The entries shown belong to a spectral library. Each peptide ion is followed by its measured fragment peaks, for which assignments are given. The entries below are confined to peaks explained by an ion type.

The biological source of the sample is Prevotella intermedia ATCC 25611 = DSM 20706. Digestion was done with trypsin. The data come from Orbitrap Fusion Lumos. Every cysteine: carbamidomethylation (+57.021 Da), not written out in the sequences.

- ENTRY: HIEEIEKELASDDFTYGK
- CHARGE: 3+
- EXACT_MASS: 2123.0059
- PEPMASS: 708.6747
# m/e,relative abundance,label
110.07,72,H immonium
120.08,44,F immonium
129.10,100,y1-H2O
130.09,19,y1-NH3
136.08,65,Y immonium
147.11,41,y1
186.12,8,y2-H2O
204.13,20,y2
215.14,17,internal IE-CO
223.16,41,a2
225.12,8,internal IE-H2O
240.13,15,internal EK-H2O
243.13,10,internal IE
251.15,32,b2
258.14,11,internal EK
367.20,15,y3
468.25,13,y4
495.75,9,b8-H2O^2
496.25,11,b8-H2O^2 M+1
504.76,9,b8^2
509.24,20,b4
615.31,16,y5
622.32,21,b5
702.67,10,precursor-H2O^3
751.36,29,b6
845.37,10,y7
932.40,24,y8
1003.44,32,y9
1116.52,26,y10
1245.55,11,y11
//
Assignment confidence: 99%

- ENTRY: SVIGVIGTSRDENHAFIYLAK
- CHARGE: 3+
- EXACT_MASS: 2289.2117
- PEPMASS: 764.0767
# m/e,relative abundance,label
110.07,23,H immonium
120.08,29,F immonium
129.10,45,y1-H2O
130.09,20,y1-NH3
136.08,49,Y immonium
147.11,24,y1
159.11,84,a2
169.10,11,b2-H2O
171.11,20,internal IG
187.11,46,b2
218.15,20,y2
270.18,17,internal VIG
331.23,11,y3
339.20,12,b4-H2O
357.21,33,b4
494.30,31,y4
607.38,11,y5
702.04,16,y19^3
861.43,60,y15^2
917.98,73,y16^2
967.51,25,y17^2
996.02,100,y18^2
1052.56,48,y19^2
//
Assignment confidence: 99%

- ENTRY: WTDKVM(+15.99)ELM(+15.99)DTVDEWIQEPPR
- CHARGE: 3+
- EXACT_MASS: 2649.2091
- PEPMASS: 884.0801
# m/e,relative abundance,label
159.09,42,W immonium
175.12,17,y1
199.07,3,internal TD-H2O
217.08,6,internal TD
242.15,2,internal IQ
244.13,4,internal DK
245.08,5,internal DE
255.15,5,y2-NH3
258.11,4,internal QE
260.14,3,a2
263.07,8,internal M(+15.99)D
272.17,9,y2
277.09,3,internal M(+15.99)E
288.13,6,b2
346.11,5,internal M(+15.99)DT-H2O
351.21,5,y3-H2O
352.20,20,y3-NH3
364.12,4,internal M(+15.99)DT
369.22,100,y3
372.16,3,internal M(+15.99)EL-H2O
376.15,4,internal VM(+15.99)E
390.17,4,internal M(+15.99)EL
403.16,3,b3
431.16,5,internal DEW
480.26,4,y4-H2O
498.27,18,y4
531.26,4,b4
608.32,5,y5-H2O
609.30,6,y5-NH3
612.31,4,b5-H2O
626.33,47,y5
630.33,8,b5
682.80,3,b11-H2O^2
691.80,4,b11^2
739.41,39,y6
777.36,6,b6
842.41,3,b7-CH4SO
889.38,3,b7-NH3
906.40,8,b7
925.49,30,y7
955.49,3,b8-CH4SO
1019.49,8,b8
1036.52,6,y8-H2O
1054.53,18,y8
1102.53,3,b9-CH4SO
1151.55,3,y9-H2O
1152.54,3,y9-NH3
1166.52,3,b9
1169.56,48,y9
1268.63,13,y10
1369.67,5,y11
1484.70,6,y12
//
Assignment confidence: 99%

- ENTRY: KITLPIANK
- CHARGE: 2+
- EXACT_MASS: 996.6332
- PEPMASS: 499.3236
# m/e,relative abundance,label
84.08,34,K-NH3 immonium
86.10,24,L/I immonium
101.11,6,a1
129.10,100,y1-H2O
147.11,10,y1
242.19,7,b2
261.16,10,y2
282.18,7,internal PIA
332.19,6,y3
490.81,7,precursor-NH3^2
542.33,26,y5
655.42,9,y6
756.46,12,y7
//
Assignment confidence: 99%

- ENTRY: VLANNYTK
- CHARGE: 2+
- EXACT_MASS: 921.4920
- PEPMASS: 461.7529
# m/e,relative abundance,label
84.08,17,K-NH3 immonium
86.10,85,L/I immonium
87.06,5,N immonium
129.10,44,y1-H2O
130.09,19,y1-NH3
136.08,24,Y immonium
147.11,29,y1
157.13,12,internal LA-CO
158.09,9,internal AN-CO
185.13,6,internal LA
185.16,100,a2
186.09,13,internal AN
213.16,24,b2
229.09,10,internal NN
248.16,14,y2
300.13,19,internal ANN
392.16,4,internal NNY
411.22,12,y3
525.27,9,y4
622.28,5,y5-NH3
639.31,17,y5
675.35,8,b6
693.32,8,y6-NH3
710.35,78,y6
823.43,19,y7
//
Assignment confidence: 99%

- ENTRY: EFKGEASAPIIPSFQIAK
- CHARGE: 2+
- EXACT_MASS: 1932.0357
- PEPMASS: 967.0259
# m/e,relative abundance,label
120.08,7,F immonium
129.10,78,y1-H2O
130.09,7,y1-NH3
147.11,11,y1
183.15,6,internal PI-CO
211.14,14,internal PI
218.15,16,y2
249.12,19,a2
276.13,7,internal FQ
324.23,8,internal PII
331.23,12,y3
332.16,6,internal PSF
369.21,7,internal SAPI
386.20,8,internal KGEA
444.22,10,b4-H2O
459.29,7,y4
460.22,47,internal PSFQ
460.25,5,internal FQIA
462.23,6,b4
476.25,6,internal SFQI
573.30,26,internal PSFQI
591.27,10,b5
606.36,7,y5
644.34,11,internal PSFQIA
662.32,9,b6
772.44,8,y7-H2O
773.43,5,y7-NH3
790.45,100,y7
802.38,5,b8-H2O
820.39,12,b8
828.97,6,y16^2
903.53,19,y8
958.52,6,precursor-NH3^2
1030.53,7,b10
1113.67,56,y10
1125.58,6,b11-H2O
1143.60,15,b11
1184.70,14,y11
1271.73,10,y12
1342.78,11,y13
1528.83,7,y15
1529.84,9,y15 M+1
//
Assignment confidence: 99%